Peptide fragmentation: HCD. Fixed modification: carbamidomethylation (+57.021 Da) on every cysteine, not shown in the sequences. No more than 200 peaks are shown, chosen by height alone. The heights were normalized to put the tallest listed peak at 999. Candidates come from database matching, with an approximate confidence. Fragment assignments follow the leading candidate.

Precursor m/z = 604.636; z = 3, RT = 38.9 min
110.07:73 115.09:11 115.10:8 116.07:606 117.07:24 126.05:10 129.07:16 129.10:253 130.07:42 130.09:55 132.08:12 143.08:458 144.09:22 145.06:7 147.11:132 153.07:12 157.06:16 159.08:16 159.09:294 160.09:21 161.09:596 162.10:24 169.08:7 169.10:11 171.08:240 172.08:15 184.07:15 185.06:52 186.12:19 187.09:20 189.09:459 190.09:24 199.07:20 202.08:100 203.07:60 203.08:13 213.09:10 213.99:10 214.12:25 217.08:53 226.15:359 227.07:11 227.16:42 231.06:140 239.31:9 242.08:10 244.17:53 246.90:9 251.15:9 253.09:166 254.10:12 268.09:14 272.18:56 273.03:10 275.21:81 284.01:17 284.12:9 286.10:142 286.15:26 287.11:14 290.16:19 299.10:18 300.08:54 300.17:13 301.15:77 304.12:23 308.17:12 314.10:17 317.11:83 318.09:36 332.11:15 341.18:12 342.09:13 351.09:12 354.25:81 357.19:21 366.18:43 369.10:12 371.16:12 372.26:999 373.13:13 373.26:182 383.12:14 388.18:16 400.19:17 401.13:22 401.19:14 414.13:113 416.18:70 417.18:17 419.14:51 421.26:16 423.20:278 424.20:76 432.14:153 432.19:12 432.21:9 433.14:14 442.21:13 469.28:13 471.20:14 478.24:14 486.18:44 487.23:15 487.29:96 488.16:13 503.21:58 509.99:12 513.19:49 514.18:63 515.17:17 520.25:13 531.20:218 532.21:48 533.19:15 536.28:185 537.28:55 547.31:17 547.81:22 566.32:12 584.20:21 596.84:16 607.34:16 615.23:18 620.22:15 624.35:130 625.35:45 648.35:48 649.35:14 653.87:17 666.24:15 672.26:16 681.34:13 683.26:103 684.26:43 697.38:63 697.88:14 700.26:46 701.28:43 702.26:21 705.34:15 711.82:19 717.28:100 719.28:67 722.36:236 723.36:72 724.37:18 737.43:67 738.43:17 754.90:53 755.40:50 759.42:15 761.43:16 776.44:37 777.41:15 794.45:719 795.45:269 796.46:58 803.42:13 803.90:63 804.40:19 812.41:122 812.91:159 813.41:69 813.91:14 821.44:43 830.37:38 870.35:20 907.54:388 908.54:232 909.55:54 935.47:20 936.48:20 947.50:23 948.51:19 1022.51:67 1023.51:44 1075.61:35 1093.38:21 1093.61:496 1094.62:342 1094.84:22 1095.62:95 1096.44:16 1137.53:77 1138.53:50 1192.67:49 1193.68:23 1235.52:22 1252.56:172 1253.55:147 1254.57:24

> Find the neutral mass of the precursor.
Take the m/z, subtract 1.00728, multiply what remains by 3, and you get 1810.886 Da.

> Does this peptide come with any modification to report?
No.

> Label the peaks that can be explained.
110.07 = H immonium, 129.10 = y1-H2O, 130.09 = y1-NH3, 147.11 = y1, 159.09 = W immonium, 160.09 = W immonium iso1, 161.09 = a2, 162.10 = a2 iso1, 171.08 = b2-H2O, 172.08 = b2-H2O iso1, 184.07 = int SN-H2O, 185.06 = int DS-H2O, 186.12 = int NV-CO, 189.09 = b2, 190.09 = b2 iso1, 199.07 = int TD-H2O, 202.08 = int SN, 203.07 = int DS, 203.08 = int SN iso1, 213.09 = int DP, 214.12 = int NV, 217.08 = int TD, 226.15 = int PK, 227.16 = int PK iso1, 231.06 = int DD, 251.15 = int LH, 253.09 = int HD, 254.10 = int HD iso1, 272.18 = int WI-CO, 275.21 = y2, 286.10 = b3-H2O, 286.15 = int VW, 287.11 = b3-H2O iso1, 299.10 = int DSN-H2O, 300.17 = int WI, 301.15 = int SNV, 304.12 = b3, 308.17 = int GLH, 314.10 = int TDD-H2O, 317.11 = int DSN, 332.11 = int TDD, 341.18 = int DPK, 354.25 = y3-H2O, 357.19 = int WIG, 366.18 = int LHD, 372.26 = y3, 373.26 = y3 iso1, 401.13 = b4-H2O, 416.18 = int DSNV, 417.18 = int DSNV iso1, 419.14 = b4, 421.26 = int IGLH, 423.20 = int GLHD, 424.20 = int GLHD iso1, 432.14 = int DDSN, 433.14 = int DDSN iso1, 469.28 = y4-H2O, 478.24 = int HDPK, 487.23 = int SNVW, 487.29 = y4, 488.16 = b5-H2O, 547.31 = y9++, 547.81 = y9++ iso1, 596.84 = y10++, 620.22 = b6, 624.35 = y5, 625.35 = y5 iso1, 653.87 = y11++, 697.38 = y12++, 697.88 = y12++ iso1, 701.28 = b7-H2O, 702.26 = b7-NH3, 711.82 = b13-H2O++, 719.28 = b7, 737.43 = y6, 738.43 = y6 iso1, 754.90 = y13++, 755.40 = y13++ iso1, 776.44 = y7-H2O, 794.45 = y7, 795.45 = y7 iso1, 796.46 = y7 iso2, 803.90 = y14-NH3++, 804.40 = y14-NH3++ iso1, 812.41 = y14++, 812.91 = y14++ iso1, 813.41 = y14++ iso2, 813.91 = y14++ iso3, 907.54 = y8, 908.54 = y8 iso1, 909.55 = y8 iso2, 1075.61 = y9-H2O, 1093.61 = y9, 1094.62 = y9 iso1, 1095.62 = y9 iso2, 1192.67 = y10, 1193.68 = y10 iso1

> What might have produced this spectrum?
STDDSNVWIGLHDPKK, probability 99%

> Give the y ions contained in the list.
y1, y2, y3, y4, y5, y6, y7, y8, y9, y10, y11, y12, y13 and y14.